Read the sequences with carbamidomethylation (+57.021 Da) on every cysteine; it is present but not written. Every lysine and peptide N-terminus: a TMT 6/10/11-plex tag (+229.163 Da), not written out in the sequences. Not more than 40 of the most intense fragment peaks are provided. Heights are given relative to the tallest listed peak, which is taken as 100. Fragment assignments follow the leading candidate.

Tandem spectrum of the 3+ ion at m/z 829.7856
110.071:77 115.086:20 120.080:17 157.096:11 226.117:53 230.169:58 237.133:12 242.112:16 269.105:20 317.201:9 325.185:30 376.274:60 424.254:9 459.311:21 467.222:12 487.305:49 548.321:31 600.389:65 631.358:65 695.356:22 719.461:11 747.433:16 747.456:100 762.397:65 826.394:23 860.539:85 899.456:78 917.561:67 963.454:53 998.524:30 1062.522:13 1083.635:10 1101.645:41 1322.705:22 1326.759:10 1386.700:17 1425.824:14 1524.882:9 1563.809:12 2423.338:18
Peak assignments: y1 +K (376.27), y3 +GD (548.32), y4 +M[Oxidation] (695.36), y5 +M (826.39), y6 +H (963.45), y7 +V (1062.52), y10 +PQV (1386.70), b1 +S (317.20), b3 +GI (487.31), b4 +I (600.39), b5 +F (747.46), b6 +I (860.54), b7 +G (917.56), b9 +PS (1101.65), b11 +PQ (1326.76), b12 +V (1425.82), b13 +V (1524.88), y4-CH4SO (631.36), y5-CH4SO (762.40), y6-CH4SO (899.46), y7-CH4SO (998.52), y10-CH4SO (1322.71), y13-CH4SO (1563.81), b9-H2O (1083.64), a3 (459.31), a5 (719.46), internal PQ (226.12), internal VH (237.13), internal GPS (242.11), internal HM (269.11), internal PQV (325.19), internal PQVV (424.25), imm H (110.07), imm F (120.08), whole tag (230.17)
Proposed peptides:
1) SGIIFIGPSPQVVHMM[Oxidation]GDK, very high, 98%
Modifications: oxidation on M16 | Chemical formula: C106[13C]8H185N25[15N]2O30S2 | Calculated monoisotopic mass: 2486.3431 Da | Bonds covered: 14 of 18 | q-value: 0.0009 | From protein: Pyruvate carboxylase (NEMVEDRAFT_v1g159334, A7RIZ0) | Protein positions: 94-112 | Protein's organism: Nematostella vectensis | Precursor neutral mass: 2486.335 Da | Order not shown by the fragments: G2-I3, P8-S9, P10-Q11, G17-D18

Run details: The sample is from Nematostella vectensis. Conditions of this sample: material: decellularized mesoglea (extracellular matrix). Digested with trypsin. Run on Q Exactive.